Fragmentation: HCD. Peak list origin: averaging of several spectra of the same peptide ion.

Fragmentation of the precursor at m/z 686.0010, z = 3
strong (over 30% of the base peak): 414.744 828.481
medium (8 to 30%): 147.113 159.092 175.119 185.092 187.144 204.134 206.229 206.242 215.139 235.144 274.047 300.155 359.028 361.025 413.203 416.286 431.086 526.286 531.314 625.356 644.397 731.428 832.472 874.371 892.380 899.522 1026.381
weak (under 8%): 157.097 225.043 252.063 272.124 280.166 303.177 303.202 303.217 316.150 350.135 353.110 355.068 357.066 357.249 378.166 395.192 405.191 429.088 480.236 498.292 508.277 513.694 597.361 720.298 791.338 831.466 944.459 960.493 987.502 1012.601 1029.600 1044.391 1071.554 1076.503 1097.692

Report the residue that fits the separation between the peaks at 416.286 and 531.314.
A difference of 115.028 is observed; it matches aspartate (D), residue mass 115.027.

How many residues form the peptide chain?
Peptide length = 17 residues.

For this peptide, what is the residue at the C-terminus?
Lysine, K.

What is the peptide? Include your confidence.
WK[Hex]EGEAT[Phospho]LAPSLDLVGK
Confidence: 0.99
Close rivals: none in contention

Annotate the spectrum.
mz,ion
147.113,y1
204.134,y2
303.202,y3
416.286,y4
531.314,y5
644.397,y6
731.428,y7
828.481,y8
414.744,y8^2+
899.522,y9
1012.601,y10
1044.391,b7
498.292,y10-17^2+
1026.381,b7-18
513.694,b7-18^2+
157.097,int VG
185.092,int PS
316.150,int SLD
413.203,int PSLD
526.286,int PSLDL
625.356,int PSLDLV
159.092,immonium W

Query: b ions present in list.
b7.

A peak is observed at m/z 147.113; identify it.
m/z 147.113 = y1; the last residue (K), charge 1+.

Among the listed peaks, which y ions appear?
y1, y2, y3, y4, y5, y6, y7, y8, y9 and y10.

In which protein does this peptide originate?
Alkyl hydroperoxide reductase C (ahpC, P0AE08), residues 170 to 186.